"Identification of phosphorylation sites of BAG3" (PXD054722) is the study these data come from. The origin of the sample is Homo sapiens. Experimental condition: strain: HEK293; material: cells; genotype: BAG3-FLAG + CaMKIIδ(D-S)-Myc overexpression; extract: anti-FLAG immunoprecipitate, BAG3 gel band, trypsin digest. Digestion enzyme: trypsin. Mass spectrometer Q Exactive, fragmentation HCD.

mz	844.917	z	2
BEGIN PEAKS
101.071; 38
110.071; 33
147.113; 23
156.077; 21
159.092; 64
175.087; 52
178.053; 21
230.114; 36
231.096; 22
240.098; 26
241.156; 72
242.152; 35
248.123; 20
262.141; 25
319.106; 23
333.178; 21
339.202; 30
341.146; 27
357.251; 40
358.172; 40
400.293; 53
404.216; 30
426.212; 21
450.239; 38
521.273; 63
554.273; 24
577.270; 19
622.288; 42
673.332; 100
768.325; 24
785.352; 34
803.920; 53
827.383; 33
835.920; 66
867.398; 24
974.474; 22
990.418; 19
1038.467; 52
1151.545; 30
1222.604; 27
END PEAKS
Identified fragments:
mz,ion
835.920,prec-H2O^2
521.273,b5-NH3
1038.467,y10
101.071,a1
450.239,b4-NH3
242.152,internal AVA
1151.545,y11
339.202,b3
404.216,y4
262.141,y2
147.113,y1
333.178,y3
Candidates:
1) QPLQAIM[Oxidation]EMGAVAADK	0.50
2) QPLQAIMEM[Oxidation]GAVAADK	0.40